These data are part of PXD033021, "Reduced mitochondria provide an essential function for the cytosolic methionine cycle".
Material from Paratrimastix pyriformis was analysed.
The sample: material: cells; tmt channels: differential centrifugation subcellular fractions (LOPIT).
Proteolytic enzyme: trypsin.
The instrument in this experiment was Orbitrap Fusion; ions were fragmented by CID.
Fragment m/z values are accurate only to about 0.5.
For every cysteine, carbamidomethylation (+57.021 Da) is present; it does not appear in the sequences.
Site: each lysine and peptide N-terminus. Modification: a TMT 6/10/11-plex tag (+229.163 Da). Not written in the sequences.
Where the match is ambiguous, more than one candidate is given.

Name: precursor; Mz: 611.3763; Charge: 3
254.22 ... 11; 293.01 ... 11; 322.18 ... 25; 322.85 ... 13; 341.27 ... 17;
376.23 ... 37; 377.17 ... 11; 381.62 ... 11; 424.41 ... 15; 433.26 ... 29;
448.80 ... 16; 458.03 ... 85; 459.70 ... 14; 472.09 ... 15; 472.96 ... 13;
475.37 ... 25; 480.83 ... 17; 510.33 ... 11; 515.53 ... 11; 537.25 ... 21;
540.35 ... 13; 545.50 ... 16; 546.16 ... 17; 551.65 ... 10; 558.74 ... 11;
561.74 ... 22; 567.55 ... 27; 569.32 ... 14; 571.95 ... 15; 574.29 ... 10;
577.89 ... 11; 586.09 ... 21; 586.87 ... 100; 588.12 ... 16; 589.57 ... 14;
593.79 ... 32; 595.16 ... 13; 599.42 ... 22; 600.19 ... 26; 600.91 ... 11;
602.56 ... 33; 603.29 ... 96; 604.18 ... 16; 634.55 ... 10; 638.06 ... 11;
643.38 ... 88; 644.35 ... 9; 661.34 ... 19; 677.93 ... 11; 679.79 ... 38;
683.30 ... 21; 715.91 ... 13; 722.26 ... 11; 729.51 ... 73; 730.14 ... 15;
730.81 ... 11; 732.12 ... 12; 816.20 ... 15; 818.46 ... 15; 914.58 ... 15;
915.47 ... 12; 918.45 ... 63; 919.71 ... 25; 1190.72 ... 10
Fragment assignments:
* 643.38 = y4
* 458.03 = y7²⁺
* 918.45 = b6
* 376.23 = y1
* 433.26 = y2
* 322.18 = y4²⁺
* 914.58 = y7
* 459.70 = b6²⁺
* 569.32 = b3
* 558.74 = y9²⁺
* 377.17 = y1 isotope
* 644.35 = y4 isotope
Plausible peptides: {"LILFMAPSSPLGK": "99%"}
Elemental formula: C81[13C]8H148N16[15N]2O20S
Monoisotopic mass: 1831.1047 Da
Precursor error: +1.3 ppm
Matched intensity: 27%
Backbone bonds with an ion: 6 of 12
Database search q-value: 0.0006
From protein: DUF2428 domain-containing protein (PAPYR_1217, A0ABQ8UUE0)
Protein positions: 85-97
Species: Paratrimastix pyriformis